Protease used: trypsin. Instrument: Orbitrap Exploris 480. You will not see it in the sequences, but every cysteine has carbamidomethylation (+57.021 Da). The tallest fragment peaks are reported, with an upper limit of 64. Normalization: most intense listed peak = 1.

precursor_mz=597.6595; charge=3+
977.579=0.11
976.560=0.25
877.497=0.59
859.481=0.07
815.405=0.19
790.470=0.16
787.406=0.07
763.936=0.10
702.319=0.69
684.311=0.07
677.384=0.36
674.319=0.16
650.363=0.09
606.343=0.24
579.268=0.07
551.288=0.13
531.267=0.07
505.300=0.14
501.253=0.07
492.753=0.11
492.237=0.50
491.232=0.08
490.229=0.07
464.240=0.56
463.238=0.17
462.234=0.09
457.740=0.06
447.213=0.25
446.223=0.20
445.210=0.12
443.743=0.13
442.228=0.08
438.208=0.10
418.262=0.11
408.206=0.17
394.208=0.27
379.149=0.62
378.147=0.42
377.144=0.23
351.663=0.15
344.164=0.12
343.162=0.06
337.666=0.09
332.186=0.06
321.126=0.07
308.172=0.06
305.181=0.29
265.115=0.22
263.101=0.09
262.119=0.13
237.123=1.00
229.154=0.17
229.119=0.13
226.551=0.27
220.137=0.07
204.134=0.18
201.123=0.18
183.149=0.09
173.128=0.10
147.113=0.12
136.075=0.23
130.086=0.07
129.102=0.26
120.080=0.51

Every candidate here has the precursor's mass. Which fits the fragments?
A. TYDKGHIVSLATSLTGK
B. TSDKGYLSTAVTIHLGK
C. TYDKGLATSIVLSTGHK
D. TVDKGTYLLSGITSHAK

Candidate A.

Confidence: firm
Assignments: 147.113 (y1), 204.134 (y2), 305.181 (y3), 418.262 (y4), 505.300 (y5), 606.343 (y6), 677.384 (y7), 790.470 (y8), 877.497 (y9), 976.560 (y10), 763.936 (y15(2+)), 265.115 (b2), 702.319 (b6), 351.663 (b6(2+)), 815.405 (b7), 408.206 (b7(2+)), 457.740 (b8(2+)), 501.253 (b9(2+)), 129.102 (y1-H2O), 130.086 (y1-NH3), 201.123 (y4-NH3(2+)), 859.481 (y9-H2O), 490.229 (b4-H2O), 684.311 (b6-H2O), 237.123 (a2), 787.406 (a7), 308.172 (int. GHI), 438.208 (int. DKGH), 136.075 (Y immonium)